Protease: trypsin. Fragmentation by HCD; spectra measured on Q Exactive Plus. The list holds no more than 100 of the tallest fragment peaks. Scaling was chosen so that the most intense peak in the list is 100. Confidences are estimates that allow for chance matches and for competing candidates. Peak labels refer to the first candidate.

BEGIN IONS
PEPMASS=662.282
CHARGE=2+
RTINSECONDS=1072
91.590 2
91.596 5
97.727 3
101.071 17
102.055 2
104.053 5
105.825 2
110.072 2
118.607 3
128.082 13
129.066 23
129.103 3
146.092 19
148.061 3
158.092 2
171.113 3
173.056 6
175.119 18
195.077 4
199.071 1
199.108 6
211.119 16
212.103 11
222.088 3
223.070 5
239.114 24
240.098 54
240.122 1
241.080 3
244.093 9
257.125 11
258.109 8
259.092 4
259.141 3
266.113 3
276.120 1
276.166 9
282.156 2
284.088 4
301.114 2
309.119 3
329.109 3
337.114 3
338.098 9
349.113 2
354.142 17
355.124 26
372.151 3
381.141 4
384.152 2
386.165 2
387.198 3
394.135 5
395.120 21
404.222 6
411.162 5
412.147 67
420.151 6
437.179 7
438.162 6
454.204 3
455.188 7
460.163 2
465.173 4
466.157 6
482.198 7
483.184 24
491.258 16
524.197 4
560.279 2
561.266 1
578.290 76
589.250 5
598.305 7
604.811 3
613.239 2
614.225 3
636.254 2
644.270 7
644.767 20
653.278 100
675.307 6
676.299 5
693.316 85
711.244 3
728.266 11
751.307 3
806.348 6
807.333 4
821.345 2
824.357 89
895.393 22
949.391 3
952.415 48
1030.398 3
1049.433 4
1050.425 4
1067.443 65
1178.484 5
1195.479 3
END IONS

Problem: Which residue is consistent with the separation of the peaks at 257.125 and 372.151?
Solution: Here the gap is 115.026, a match for aspartate (D) with its residue mass of 115.027.

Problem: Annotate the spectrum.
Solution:
m/z 175.119: y1
m/z 276.166: y2
m/z 404.222: y3
m/z 491.258: y4
m/z 578.290: y5
m/z 693.316: y6
m/z 824.357: y7
m/z 895.393: y8
m/z 952.415: y9
m/z 1067.443: y10
m/z 257.125: b2
m/z 372.151: b3
m/z 158.092: y1-NH3
m/z 259.141: y2-NH3
m/z 387.198: y3-NH3
m/z 560.279: y5-H2O
m/z 561.266: y5-NH3
m/z 675.307: y6-H2O
m/z 806.348: y7-H2O
m/z 807.333: y7-NH3
m/z 1049.433: y10-H2O
m/z 1050.425: y10-NH3
m/z 1178.484: y11-NH3
m/z 589.250: y11-H2O²⁺
m/z 239.114: b2-H2O
m/z 240.098: b2-NH3
m/z 354.142: b3-H2O
m/z 355.124: b3-NH3
m/z 411.162: b4-H2O
m/z 412.147: b4-NH3
m/z 482.198: b5-H2O
m/z 483.184: b5-NH3
m/z 613.239: b6-H2O
m/z 614.225: b6-NH3
m/z 728.266: b7-H2O
m/z 1030.398: b10-H2O
m/z 101.071: a1
m/z 653.278: p-H2O²⁺
m/z 129.066: int GA
m/z 173.056: int DG
m/z 244.093: int QD
m/z 301.114: int QDG
m/z 104.053: immonium M

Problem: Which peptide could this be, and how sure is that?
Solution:
1. QQDGAMDSSQTR, 99%